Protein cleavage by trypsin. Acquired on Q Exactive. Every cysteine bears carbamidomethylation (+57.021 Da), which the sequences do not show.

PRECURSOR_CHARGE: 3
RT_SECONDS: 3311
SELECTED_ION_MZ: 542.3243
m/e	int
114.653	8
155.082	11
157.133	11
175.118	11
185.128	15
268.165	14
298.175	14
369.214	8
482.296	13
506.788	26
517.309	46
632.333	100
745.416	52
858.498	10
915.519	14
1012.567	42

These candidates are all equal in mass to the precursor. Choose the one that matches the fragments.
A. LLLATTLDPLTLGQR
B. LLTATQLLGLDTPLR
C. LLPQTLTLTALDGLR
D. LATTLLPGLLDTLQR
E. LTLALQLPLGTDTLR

Selected: D, LATTLLPGLLDTLQR.

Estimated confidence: very strong
Peak identities:
y(1)	175.118
y(4)	517.309
y(5)	632.333
y(6)	745.416
y(7)	858.498
y(8)	915.519
y(9)	1012.567
y(9)²⁺	506.788
b(2)	185.128
b(3)-H2O	268.165
b(4)-H2O	369.214
b(5)-H2O	482.296
a(2)	157.133
PG internal	155.082